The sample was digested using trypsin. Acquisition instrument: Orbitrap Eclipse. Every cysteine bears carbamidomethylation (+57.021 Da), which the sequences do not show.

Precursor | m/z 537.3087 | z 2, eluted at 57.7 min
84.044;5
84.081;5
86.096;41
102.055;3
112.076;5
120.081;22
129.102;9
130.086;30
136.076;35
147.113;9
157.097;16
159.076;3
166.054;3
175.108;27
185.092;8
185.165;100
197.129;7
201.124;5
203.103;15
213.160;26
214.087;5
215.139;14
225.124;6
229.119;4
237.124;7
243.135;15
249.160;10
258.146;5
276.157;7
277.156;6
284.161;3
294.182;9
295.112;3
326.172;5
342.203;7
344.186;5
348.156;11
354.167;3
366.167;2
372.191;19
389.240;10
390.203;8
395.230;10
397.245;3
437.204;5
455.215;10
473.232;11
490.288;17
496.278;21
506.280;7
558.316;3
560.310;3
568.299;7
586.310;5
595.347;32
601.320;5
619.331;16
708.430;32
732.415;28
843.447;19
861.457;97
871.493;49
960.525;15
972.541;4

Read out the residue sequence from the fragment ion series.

A neutral mass of 1072.603 Da follows from the precursor at m/z 537.3087 with charge 2+.

y series, C-terminal residue first, counted from water plus a proton (19.018):
y1 147.113: +128.095 = K
y2 276.157: +129.044 = E
y3 389.240: +113.083 = L/I
y4 490.288: +101.048 = T
y5 619.331: +129.043 = E
y6 732.415: +113.084 = L/I
y7 861.457: +129.042 = E
y8 960.525: +99.068 = V
Whole peptide (MH+) minus the last y ion: 113.09 = L/I

Beginning at a proton (1.007), read the b ions from the N-terminus:
b2 213.160: +212.153 = possibly L/I + V
b3 342.203: +129.043 = E

LVELETLEK, calculated mass 1072.602 Da, is the peptide that was matched. Note that the steps do not separate L from I.

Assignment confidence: near certain
Fragment assignments:
a2 185.165
y7 861.457
Imm-L/I 86.096
y1-NH3 130.086
y6 732.415
b2 213.160
y7-H2O 843.447
y4 490.288
y5 619.331
internal-EL 243.135
y8 960.525
internal-TL 215.139
y3 389.240
y1-H2O 129.102
y1 147.113
internal-TL-H2O 197.129
b3 342.203
y2 276.157
internal-EL-H2O 225.124
y2-H2O 258.146
internal-VE-CO 201.124
y5-H2O 601.320
Imm-K-NH3 84.081
Imm-E-H2O 84.044
internal-VE 229.119
Imm-E 102.055
Probable second peptide in the scan: TTYLVTTFK, charge 2, m/z 537.30; its peaks: b2 203.103, y2 294.182, b3 366.167, y3 395.230, y4 496.278, y5 595.347, y6 708.430, y7 871.493, y8 972.541